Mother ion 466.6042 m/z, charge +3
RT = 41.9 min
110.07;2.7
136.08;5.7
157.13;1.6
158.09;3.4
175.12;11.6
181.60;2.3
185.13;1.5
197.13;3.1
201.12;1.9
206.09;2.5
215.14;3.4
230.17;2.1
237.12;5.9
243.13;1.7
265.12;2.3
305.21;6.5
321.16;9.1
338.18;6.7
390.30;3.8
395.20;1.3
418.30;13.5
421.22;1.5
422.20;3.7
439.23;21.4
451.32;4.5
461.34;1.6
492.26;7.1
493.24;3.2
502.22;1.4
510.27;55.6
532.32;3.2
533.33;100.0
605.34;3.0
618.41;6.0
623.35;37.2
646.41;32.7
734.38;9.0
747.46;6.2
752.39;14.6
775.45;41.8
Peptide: (tmtpro)-LDIEIATYR
Probability: 0.50
Next best: (tmtpro)-LDLEIATYR (0.50)
Mass alone cannot separate the I and L versions.
Measured neutral mass: 1396.791 Da
What each peak is for the first candidate:
533.33,b2+
510.27,y4+
775.45,b4+
623.35,y5+
646.41,b3+
439.23,y3+
752.39,y6+
418.30,b1+
175.12,y1+
321.16,y2-NH3+
734.38,y6-H2O+
492.26,y4-H2O+
338.18,y2+
305.21,cleaved tag
747.46,a4+
618.41,a3+
237.12,internal TY-CO
136.08,imm(Y)
390.30,a1+
422.20,y3-NH3+
215.14,internal IE-CO
158.09,y1-NH3+
493.24,y4-NH3+
605.34,y5-H2O+
265.12,internal TY
243.13,internal IE
157.13,internal IA-CO
421.22,y3-H2O+
185.13,internal IA

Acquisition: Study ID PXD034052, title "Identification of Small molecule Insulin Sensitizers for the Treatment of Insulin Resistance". Sample species: Mus musculus. Experimental condition: multiplex: pooled TMTpro-16plex channels of mixed experimental conditions. The peptides come from proteins digested with trypsin. For these measurements the instrument was Orbitrap Eclipse and fragmentation was done by HCD.